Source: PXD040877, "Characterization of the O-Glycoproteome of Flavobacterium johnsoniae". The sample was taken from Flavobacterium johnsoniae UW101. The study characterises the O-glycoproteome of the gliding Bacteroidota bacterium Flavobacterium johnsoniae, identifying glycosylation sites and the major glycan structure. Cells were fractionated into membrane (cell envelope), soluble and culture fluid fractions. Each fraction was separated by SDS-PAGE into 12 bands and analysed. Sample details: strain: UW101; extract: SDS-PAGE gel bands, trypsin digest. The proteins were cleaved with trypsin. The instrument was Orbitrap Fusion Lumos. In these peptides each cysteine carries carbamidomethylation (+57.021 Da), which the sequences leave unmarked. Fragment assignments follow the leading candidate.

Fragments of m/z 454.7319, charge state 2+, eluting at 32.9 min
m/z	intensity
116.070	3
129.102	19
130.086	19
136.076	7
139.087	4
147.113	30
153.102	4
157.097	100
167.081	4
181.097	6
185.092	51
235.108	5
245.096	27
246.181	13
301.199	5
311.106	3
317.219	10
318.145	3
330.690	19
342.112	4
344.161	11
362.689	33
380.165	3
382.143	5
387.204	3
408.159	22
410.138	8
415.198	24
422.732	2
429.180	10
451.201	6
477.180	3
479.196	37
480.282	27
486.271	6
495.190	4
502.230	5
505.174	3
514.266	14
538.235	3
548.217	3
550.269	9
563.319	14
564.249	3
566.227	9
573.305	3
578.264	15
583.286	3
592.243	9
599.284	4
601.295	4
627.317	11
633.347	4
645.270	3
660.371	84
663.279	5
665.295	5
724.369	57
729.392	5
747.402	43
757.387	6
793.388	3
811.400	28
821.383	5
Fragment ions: y(1) +K = 147.113; y(2) +V = 246.181; y(3) +A = 317.219; y(4) +Y = 480.282; y(5) +M(ox) = 627.317; y(6) +P = 724.369; y(6) 2+ = 362.689; y(7) +S = 811.400; b(2) +PS = 185.092; b(4) +PM(ox) = 429.180; b(5) +Y = 592.243; b(6) +A = 663.279; y(1)-H2O = 129.102; y(1)-NH3 = 130.086; y(5)-CH4SO = 563.319; y(6)-CH4SO = 660.371; y(6)-CH4SO 2+ = 330.690; y(7)-CH4SO = 747.402; y(7)-H2O = 793.388; b(2)-H2O = 167.081; b(6)-CH4SO = 599.284; b(6)-H2O = 645.270; a(2) = 157.097; a(5) = 564.249; precursor-CH4SO 2+ = 422.732; int(YA) = 235.108; int(PM(ox)) = 245.096; int(M(ox)Y) = 311.106; int(M(ox)YA) = 382.143; int(PM(ox)Y) = 408.159; int(PM(ox)YA) = 479.196; int(SPM(ox)Y) = 495.190; int(PM(ox)YAV) = 578.264; immonium Y = 136.076
First choice: PSPM(ox)YAVK
Confidence in the match: 0.99
Not ruled out: none close
Modified residues: oxidation on M4
Molecular formula: C41H65N9O12S
Calculated mass: 907.4473 Da
Bonds covered: 7 of 7
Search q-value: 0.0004
From protein: VWFA domain-containing protein (Fjoh_2058, A5FI82)
Protein positions: 1381-1388
Measured neutral mass: 907.449 Da
Specificity: one end was not made by the enzyme